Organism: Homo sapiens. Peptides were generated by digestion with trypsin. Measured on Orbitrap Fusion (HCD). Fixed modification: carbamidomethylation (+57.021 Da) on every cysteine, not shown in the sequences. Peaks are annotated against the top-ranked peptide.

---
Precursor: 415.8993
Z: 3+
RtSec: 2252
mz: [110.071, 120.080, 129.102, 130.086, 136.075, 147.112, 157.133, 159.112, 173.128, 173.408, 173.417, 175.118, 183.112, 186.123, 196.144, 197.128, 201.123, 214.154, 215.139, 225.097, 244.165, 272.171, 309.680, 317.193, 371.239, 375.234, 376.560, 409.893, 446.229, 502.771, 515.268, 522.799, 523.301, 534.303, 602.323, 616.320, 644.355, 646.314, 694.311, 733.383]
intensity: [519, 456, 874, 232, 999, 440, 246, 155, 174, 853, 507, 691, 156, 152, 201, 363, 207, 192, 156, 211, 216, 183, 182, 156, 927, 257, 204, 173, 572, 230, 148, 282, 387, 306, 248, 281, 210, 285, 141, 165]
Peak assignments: 175.118 y1, 375.234 y3, 309.680 y5^2, 733.383 y6, 446.229 y8^2, 502.771 y9^2, 214.154 a2, 409.893 parent-H2O^3
Assignment: QILSADDKTVR
Certainty: confident, 99%
PTMs: none | Monoisotopic mass: 1244.6725 Da | Precursor error: +2.9 ppm | Matched intensity: 18% | Backbone bonds with an ion: 6 of 10 | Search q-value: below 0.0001 | From protein: Serine-threonine kinase receptor-associated protein (STRAP, Q9Y3F4) | Protein positions: 157-167